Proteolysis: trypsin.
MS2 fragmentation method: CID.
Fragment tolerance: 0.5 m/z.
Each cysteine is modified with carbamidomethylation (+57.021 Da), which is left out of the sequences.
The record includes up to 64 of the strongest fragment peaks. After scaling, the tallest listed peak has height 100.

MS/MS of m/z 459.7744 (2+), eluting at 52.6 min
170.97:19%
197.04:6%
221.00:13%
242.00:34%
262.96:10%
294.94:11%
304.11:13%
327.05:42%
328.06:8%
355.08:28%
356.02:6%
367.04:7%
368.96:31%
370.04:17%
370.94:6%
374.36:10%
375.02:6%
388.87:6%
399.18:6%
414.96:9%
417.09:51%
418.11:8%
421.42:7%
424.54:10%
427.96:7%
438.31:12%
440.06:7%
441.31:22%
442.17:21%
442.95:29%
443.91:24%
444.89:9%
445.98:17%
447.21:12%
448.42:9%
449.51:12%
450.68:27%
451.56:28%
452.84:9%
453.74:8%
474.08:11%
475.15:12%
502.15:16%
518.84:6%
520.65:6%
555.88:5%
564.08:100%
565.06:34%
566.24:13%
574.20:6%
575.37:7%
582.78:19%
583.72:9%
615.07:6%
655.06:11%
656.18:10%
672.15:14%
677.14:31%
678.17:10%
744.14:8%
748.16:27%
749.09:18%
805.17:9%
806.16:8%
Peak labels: y3+ at 417.09 | b3+ at 242.00 | y5+ at 677.14 | precursor-H2O++ at 450.68 | y6+ at 748.16 | b2+ at 170.97 | b5+ at 502.15 | y2+ at 304.11 | y5+ isotope at 678.17 | y3+ isotope at 418.11 | y3-H2O+ at 399.18
Assignment: GLAFLLER
Confidence: very weak, 35%
Could also be: LGALFLER (very weak, 20%)
Observed mass: 917.534 Da